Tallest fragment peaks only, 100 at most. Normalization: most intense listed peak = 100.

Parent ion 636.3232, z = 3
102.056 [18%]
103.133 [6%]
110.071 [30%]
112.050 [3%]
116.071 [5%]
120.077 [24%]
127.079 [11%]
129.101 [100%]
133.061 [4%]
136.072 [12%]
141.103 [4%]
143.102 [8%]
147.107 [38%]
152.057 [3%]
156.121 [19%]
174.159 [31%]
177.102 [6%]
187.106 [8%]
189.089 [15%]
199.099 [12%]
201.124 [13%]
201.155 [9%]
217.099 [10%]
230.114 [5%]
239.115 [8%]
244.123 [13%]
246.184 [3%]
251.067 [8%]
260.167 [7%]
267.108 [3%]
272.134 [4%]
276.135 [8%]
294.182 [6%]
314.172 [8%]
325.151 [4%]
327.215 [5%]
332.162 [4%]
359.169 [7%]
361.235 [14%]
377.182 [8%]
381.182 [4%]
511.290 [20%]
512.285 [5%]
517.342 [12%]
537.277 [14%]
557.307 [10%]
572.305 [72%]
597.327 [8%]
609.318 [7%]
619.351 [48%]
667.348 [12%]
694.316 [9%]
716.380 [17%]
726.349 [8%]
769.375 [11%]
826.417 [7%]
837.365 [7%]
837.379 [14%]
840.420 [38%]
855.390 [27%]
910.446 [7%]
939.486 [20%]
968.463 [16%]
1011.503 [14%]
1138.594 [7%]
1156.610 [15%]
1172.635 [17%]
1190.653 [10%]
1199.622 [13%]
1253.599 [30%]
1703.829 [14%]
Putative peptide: HTLTGESELVAEQHEVK
ID confidence: very strong
Modifications: none
Monoisotopic mass: 1905.9432 Da
Precursor error: +2.4 ppm
Share of listed intensity explained: 21%
Bond coverage: 8 of 16
Neutral mass: 1905.948 Da
Ion assignments: 102.056 -> immonium E, 110.071 -> immonium H, 239.115 -> b2, 246.184 -> y2, 512.285 -> y4, 726.349 -> b7, 769.375 -> y6, 826.417 -> y15-NH3²⁺, 837.379 -> b8-H2O, 840.420 -> y7, 855.390 -> b8, 939.486 -> y8, 968.463 -> b9, 1138.594 -> b11

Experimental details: The sample was digested using trypsin.